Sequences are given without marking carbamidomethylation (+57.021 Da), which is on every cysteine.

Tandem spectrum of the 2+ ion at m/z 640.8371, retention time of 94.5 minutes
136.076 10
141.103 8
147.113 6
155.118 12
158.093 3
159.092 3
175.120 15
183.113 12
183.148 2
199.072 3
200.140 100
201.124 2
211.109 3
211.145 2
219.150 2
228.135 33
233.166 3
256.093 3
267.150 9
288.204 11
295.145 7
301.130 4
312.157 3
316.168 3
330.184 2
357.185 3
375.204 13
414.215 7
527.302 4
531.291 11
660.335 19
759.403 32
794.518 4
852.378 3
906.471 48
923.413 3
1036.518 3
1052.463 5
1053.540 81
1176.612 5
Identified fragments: y1 = 175.120, y2 = 288.204, y4 = 531.291, y5 = 660.335, y6 = 759.403, y7 = 906.471, y8 = 1053.540, b2 = 228.135, b3 = 375.204, y1-NH3 = 158.093, y8-NH3 = 1036.518, b2-NH3 = 211.109, a2 = 200.140, internal FF-CO = 267.150, internal FF = 295.145
Ranking:
1) NIFFVENEIR: 0.99
Mods: none; Monoisotopic mass: 1279.6561 Da; Precursor error: +2.8 ppm; Cleavages seen: 7 of 9; Source protein: Peptidase S1 domain-containing protein (A0A8R2G971); Protein positions: 205-214; Organism: Bombyx mori; Precursor neutral mass: 1279.660 Da

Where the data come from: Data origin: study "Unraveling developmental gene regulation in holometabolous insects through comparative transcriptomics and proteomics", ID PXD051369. Sample source (organism): Bombyx mori. The sample: material: whole animal; time: pupa, day 3 post-pupation; stage: pupa. Peptides were produced with trypsin as the protease. MS instrument: Orbitrap Exploris 480 | fragmentation: HCD.